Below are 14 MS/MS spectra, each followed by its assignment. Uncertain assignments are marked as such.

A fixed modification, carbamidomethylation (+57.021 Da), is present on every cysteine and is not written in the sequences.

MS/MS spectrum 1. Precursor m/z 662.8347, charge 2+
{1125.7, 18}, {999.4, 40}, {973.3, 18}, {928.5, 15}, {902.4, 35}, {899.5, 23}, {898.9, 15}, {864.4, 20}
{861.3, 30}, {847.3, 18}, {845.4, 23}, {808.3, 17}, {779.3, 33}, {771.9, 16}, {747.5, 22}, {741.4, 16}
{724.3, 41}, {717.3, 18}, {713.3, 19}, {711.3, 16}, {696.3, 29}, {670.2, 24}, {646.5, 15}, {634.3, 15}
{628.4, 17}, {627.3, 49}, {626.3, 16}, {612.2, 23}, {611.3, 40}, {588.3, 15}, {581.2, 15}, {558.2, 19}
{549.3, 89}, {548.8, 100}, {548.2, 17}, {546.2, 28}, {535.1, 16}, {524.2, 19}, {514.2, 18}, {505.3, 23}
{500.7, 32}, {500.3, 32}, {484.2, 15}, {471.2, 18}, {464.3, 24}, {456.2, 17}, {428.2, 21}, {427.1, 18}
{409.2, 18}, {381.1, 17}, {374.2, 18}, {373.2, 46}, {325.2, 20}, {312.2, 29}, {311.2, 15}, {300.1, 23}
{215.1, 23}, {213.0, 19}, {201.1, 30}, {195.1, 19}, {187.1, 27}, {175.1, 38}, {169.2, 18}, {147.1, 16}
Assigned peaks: 147.1 is y1+; 201.1 is a2+; 373.2 is y3+; 500.7 is y9++; 548.8 is y10++; 581.2 is b6+; 902.4 is y8+; 999.4 is y9+
Potential peptides:
#1 DLPPSAEEIPEK, toss-up
#2 KEIELKQNS[Phospho]R, long shot

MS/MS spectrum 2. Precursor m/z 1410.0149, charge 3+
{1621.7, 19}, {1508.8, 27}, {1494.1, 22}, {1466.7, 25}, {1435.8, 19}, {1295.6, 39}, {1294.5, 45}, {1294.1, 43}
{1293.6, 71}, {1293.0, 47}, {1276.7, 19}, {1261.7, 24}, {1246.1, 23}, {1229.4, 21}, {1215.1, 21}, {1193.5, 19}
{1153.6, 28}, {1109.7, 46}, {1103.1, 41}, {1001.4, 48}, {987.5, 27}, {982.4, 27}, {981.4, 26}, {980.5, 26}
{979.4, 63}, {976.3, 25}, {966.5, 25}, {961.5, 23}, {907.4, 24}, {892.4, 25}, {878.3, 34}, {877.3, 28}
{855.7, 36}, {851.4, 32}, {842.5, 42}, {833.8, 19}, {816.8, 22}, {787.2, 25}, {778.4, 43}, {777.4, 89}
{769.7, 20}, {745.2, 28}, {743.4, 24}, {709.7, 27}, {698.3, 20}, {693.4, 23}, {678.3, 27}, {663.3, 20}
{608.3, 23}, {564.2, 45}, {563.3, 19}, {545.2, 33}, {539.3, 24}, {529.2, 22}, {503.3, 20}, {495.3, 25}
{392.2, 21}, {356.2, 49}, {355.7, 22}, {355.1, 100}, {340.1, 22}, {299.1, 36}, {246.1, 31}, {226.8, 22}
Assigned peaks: none made
Potential peptides: none found

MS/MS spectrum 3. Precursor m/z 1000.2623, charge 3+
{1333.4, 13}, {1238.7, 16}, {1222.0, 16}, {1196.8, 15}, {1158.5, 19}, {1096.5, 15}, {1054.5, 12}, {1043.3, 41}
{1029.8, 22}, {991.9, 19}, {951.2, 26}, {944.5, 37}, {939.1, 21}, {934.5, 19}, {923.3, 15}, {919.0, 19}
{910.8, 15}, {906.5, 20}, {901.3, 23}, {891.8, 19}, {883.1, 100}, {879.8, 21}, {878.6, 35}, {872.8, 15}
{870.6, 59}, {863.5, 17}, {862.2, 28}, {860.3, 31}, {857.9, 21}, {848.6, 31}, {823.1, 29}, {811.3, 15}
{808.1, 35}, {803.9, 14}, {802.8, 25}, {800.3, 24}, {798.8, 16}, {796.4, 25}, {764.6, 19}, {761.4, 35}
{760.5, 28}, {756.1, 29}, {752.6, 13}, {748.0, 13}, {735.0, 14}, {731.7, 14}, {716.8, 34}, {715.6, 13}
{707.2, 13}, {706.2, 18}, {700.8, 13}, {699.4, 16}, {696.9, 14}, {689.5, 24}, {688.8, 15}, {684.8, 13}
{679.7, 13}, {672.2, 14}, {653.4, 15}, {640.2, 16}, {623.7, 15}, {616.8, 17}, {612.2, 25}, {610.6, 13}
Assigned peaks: none made
Potential peptides: no peptide assigned

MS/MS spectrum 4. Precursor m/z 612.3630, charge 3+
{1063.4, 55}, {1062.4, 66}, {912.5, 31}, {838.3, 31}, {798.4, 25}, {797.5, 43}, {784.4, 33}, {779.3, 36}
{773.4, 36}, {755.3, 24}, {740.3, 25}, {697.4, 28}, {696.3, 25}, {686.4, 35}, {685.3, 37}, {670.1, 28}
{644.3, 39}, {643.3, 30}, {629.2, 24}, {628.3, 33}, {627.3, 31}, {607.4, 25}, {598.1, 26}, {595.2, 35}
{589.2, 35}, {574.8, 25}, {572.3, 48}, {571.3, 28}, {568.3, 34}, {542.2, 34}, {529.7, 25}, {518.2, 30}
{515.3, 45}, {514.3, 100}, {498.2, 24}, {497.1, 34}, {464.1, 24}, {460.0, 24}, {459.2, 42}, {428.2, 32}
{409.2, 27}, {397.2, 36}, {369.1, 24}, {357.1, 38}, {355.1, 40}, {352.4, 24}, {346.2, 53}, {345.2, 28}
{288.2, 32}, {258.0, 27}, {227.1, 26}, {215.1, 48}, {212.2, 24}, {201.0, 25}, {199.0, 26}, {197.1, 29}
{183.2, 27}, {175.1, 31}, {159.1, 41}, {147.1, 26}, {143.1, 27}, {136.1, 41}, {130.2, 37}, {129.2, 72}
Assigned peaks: 143.1 is a2+; 175.1 is y1+; 369.1 is b4+; 595.2 is b6+
Potential peptides:
#1 AVVVEPIGLILRDTPSR, long shot

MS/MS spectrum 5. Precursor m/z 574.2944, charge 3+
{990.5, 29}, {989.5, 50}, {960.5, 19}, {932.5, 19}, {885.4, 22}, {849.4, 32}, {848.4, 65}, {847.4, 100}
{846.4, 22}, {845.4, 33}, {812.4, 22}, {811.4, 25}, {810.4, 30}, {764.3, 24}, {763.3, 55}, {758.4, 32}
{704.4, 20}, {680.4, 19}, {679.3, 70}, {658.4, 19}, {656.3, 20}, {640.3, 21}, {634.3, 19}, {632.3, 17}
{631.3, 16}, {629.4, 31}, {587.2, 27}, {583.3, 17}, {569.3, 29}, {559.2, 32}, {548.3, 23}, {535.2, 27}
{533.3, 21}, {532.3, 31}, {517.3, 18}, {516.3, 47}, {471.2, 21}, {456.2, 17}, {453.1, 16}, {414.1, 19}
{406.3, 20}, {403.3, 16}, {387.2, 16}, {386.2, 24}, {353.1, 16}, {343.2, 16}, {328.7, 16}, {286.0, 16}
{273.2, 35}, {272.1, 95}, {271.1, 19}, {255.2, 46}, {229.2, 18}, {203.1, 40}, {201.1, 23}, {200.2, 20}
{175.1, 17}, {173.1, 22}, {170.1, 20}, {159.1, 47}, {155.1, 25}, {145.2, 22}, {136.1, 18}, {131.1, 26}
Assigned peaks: 136.1 is imm(Y); 175.1 is y1+; 271.1 is b7+++; 272.1 is b4++ or y2-H2O+; 453.1 is y3+; 456.2 is y7++; 516.3 is b13+++; 583.3 is y4-NH3+; 640.3 is b5+; 810.4 is b7+
Potential peptides:
#1 EEKRPLGIPTM[Oxidation]YDR, long shot
#2 IPGGSFLM[Oxidation]GSPKTEAGR, long shot

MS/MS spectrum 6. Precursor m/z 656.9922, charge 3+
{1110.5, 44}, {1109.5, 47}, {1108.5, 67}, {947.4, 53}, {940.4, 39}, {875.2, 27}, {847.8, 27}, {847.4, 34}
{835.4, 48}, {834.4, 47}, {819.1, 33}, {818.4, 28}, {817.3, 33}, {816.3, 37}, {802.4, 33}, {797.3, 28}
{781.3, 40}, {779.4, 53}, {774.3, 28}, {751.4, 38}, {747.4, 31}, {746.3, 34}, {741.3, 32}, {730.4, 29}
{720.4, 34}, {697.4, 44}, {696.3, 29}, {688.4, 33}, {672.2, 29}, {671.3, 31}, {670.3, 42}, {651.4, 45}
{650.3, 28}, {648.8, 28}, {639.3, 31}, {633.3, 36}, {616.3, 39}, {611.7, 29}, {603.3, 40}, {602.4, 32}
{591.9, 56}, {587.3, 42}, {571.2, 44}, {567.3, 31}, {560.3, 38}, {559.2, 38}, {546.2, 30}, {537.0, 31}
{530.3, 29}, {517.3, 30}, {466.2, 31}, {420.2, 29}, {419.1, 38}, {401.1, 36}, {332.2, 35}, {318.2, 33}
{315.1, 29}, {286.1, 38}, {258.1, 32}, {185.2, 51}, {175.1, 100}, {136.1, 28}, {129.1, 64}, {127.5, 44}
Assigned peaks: none made
Potential peptides: no confident match

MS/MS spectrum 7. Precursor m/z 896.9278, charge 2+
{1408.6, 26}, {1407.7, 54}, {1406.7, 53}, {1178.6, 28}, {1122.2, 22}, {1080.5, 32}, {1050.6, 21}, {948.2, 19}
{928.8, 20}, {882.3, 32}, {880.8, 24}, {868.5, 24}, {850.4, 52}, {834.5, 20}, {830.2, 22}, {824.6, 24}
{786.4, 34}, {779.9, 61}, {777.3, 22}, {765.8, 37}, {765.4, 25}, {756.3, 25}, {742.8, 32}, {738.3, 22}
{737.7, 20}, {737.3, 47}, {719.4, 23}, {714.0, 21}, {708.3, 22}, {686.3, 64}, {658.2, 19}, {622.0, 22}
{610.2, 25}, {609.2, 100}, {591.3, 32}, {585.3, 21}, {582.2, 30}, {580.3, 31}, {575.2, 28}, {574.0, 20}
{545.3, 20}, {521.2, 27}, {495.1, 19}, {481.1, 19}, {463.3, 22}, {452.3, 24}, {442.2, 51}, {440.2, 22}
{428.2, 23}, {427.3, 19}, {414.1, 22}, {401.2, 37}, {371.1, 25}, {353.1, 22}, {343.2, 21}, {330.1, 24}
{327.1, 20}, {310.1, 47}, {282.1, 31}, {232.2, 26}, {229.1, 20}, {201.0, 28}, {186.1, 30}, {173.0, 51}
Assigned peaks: none made
Potential peptides: none found

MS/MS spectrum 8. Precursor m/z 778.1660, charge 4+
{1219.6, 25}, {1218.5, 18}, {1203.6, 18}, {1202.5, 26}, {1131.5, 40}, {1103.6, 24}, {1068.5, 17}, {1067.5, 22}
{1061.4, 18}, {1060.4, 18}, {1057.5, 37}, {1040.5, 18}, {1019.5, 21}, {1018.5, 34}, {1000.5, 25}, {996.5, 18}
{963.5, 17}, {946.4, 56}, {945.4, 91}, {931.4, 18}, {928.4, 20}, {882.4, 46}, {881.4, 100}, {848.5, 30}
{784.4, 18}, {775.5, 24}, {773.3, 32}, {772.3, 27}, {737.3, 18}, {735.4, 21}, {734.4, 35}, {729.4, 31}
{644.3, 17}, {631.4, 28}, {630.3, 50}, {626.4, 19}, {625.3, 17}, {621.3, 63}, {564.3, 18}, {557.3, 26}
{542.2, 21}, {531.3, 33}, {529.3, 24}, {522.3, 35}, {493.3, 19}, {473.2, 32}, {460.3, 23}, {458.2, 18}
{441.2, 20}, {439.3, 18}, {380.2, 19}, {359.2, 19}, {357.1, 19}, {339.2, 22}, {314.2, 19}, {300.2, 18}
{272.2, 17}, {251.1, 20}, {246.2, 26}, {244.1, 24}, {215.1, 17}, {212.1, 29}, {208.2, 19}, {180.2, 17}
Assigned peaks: none made
Potential peptides: unidentified

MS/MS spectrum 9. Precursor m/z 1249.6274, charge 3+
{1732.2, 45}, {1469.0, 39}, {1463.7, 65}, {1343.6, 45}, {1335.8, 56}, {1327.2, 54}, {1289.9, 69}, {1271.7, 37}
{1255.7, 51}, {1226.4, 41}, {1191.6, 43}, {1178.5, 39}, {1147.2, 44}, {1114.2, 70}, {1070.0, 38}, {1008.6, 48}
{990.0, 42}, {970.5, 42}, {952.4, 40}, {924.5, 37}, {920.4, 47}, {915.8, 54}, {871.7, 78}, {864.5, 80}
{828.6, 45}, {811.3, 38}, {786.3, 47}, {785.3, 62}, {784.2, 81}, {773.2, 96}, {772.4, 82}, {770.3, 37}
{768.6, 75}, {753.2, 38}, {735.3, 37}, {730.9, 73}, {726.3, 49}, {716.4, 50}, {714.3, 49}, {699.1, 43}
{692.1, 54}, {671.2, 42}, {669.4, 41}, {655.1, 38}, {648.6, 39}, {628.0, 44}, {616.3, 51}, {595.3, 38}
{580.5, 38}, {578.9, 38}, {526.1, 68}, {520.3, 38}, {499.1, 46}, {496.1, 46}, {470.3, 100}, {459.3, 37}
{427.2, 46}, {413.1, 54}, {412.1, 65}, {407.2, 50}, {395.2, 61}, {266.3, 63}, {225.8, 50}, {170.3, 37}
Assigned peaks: none made
Potential peptides: unknown

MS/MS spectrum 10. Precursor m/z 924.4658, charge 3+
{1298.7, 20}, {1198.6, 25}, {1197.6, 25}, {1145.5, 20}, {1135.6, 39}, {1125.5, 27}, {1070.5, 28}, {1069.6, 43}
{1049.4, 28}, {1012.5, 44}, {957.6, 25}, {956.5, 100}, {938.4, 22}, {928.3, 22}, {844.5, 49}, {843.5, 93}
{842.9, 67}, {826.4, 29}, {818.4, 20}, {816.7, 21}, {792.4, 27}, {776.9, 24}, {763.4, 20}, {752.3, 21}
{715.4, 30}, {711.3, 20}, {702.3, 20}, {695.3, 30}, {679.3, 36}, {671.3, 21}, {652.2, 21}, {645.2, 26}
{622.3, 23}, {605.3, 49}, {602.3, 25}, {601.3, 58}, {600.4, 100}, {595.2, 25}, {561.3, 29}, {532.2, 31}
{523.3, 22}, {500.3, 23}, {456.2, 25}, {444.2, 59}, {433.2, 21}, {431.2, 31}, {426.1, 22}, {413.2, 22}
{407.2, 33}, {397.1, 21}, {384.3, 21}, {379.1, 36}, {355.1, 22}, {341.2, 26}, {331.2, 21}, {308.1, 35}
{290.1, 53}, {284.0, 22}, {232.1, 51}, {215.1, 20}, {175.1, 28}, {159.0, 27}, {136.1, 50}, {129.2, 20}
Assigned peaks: 136.1 is imm(Y); 175.1 is y1+; 215.1 is y2-NH3+; 232.1 is y2+; 290.1 is b3-H2O+; 308.1 is b3+; 331.2 is y3+; 379.1 is a4+; 407.2 is b4+; 444.2 is y4+; 600.4 is y6+; 715.4 is y7+; 826.4 is y8-NH3+; 842.9 is y16++; 843.5 is y8+; 844.5 is y8+ iso1; 956.5 is y9+; 957.6 is y9+ iso1; 1069.6 is y10+; 1070.5 is y10+ iso1; 1197.6 is y11+; 1298.7 is y12+
Potential peptides:
#1 GSYVYDDEGTLATTTQLIQDGVLVGR, near certain
Mods: none
Error: +3.4 ppm
Share of listed intensity explained: 47%

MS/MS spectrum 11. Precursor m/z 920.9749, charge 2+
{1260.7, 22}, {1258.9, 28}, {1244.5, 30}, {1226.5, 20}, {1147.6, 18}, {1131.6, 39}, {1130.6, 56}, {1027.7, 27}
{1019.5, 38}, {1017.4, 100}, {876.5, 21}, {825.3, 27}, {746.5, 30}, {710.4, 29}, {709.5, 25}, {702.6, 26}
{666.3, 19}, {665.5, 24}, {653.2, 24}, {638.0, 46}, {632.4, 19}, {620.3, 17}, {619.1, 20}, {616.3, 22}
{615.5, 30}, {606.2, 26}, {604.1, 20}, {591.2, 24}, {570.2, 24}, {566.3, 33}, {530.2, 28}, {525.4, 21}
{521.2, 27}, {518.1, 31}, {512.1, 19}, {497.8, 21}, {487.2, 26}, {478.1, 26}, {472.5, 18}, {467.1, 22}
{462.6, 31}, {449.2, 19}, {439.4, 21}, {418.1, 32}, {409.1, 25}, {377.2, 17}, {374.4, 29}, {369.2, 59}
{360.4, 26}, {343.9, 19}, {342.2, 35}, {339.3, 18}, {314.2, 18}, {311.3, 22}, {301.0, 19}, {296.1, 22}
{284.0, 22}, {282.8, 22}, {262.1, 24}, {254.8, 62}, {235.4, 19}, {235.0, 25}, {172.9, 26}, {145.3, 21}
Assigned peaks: none made
Potential peptides: none found

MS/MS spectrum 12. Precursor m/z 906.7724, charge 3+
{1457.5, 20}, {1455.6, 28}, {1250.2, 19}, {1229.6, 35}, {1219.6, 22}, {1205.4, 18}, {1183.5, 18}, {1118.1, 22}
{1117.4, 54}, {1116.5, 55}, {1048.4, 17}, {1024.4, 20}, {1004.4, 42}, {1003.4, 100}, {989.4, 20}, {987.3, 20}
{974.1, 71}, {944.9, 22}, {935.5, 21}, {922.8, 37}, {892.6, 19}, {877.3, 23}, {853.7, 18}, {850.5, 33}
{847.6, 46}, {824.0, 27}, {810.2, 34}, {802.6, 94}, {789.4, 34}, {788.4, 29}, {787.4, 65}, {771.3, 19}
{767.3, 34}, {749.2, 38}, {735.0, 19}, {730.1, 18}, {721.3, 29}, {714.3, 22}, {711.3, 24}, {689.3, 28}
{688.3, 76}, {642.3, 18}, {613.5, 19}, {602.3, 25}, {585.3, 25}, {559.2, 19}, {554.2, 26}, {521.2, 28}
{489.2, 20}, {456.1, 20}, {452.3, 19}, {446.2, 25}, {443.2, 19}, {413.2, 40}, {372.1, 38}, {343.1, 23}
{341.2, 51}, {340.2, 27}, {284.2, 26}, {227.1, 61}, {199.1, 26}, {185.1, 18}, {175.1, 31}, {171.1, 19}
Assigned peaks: 171.1 is b2+; 175.1 is y1+; 284.2 is b3+; 413.2 is b4+; 446.2 is b8++; 688.3 is y6+; 689.3 is y6+ iso1; 787.4 is y7+; 788.4 is y7+ iso1; 1003.4 is y9+; 1116.5 is y10+; 1229.6 is y11+
Potential peptides:
#1 AVLEM[Oxidation]SDELMQPEIISEVGNNIDR, very likely
Mods: oxidation on M5
Error: +2.4 ppm
Share of listed intensity explained: 26%

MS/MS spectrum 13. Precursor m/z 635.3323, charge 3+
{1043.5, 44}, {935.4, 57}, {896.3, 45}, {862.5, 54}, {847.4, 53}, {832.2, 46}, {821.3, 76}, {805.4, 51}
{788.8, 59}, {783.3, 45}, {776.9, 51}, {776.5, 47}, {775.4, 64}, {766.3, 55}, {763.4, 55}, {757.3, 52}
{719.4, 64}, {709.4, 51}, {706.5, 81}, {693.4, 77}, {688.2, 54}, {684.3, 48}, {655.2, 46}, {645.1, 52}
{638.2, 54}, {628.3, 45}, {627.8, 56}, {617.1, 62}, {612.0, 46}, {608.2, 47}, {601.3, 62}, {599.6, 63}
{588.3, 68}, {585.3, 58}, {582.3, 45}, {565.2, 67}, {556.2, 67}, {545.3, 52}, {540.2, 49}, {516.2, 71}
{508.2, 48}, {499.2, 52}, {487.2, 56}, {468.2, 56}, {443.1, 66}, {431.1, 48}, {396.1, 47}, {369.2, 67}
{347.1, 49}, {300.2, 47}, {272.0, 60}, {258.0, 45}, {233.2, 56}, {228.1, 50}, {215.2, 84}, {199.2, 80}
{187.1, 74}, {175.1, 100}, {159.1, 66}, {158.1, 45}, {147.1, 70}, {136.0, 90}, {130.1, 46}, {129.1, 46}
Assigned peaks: none made
Potential peptides: unknown

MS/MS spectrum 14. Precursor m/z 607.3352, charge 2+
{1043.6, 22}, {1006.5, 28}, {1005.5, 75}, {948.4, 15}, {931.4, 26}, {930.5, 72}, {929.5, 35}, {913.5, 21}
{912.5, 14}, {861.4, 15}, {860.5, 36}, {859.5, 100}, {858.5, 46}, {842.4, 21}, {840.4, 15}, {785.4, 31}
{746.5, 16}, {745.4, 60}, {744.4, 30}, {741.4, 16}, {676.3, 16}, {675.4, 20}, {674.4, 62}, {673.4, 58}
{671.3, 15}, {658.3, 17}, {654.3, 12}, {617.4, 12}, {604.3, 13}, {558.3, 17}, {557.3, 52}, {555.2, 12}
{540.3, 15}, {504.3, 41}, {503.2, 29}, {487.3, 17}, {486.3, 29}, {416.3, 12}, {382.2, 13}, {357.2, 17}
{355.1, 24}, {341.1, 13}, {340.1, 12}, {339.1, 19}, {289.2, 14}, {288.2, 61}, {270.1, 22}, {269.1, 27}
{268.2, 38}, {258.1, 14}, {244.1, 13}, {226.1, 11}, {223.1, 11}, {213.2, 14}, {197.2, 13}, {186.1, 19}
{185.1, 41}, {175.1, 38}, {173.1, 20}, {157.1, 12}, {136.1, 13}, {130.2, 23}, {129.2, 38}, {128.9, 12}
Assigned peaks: none made
Potential peptides: not identified

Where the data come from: The sample was sourced from Trichodesmium erythraeum IMS101. The proteins underwent trypsin digestion. Measured on Orbitrap Fusion. MS2 resolution: low (0.5 m/z tolerance).